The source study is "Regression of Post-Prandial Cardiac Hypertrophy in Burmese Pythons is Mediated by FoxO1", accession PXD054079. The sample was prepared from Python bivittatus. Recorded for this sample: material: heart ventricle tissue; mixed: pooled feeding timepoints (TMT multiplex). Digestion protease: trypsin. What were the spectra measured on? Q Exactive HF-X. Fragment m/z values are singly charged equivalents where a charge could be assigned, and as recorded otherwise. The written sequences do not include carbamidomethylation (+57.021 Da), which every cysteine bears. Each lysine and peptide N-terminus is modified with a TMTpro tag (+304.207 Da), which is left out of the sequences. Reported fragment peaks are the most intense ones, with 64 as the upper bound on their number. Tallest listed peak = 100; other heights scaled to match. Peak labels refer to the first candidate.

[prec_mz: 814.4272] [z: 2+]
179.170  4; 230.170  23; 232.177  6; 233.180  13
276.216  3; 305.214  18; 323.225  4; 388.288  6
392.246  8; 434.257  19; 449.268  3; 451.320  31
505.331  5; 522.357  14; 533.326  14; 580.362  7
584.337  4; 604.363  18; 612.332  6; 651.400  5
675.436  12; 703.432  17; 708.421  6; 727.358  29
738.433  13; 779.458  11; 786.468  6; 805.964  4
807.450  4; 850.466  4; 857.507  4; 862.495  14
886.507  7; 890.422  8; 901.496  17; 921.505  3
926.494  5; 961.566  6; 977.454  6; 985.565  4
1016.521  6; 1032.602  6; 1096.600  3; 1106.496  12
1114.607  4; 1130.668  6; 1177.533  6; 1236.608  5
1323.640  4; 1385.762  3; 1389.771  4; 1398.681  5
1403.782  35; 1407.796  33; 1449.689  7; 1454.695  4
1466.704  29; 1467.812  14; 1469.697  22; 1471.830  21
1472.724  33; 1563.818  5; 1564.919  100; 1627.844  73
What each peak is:
mz,ion
451.320,y1 +K
522.357,y2 +A
651.400,y3 +E
738.433,y4 +S
901.496,y5 +Y
1016.521,y6 +D
1236.608,y8 +GY
392.246,b1 +S
449.268,b2 +G
612.332,b3 +Y
727.358,b4 +D
890.422,b5 +Y
977.454,b6 +S
1106.496,b7 +E
1177.533,b8 +A
505.331,y2-NH3
584.337,a3
1627.844,precursor
305.214,tag ion
Call: SGYDYSEAK (0.99)
Chemical formula: C60[13C]14H112N12[15N]4O24
Backbone bonds with an ion: 8 of 8
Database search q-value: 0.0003
Species: Python bivittatus
Neutral mass: 1626.840 Da
Order taken from the database: none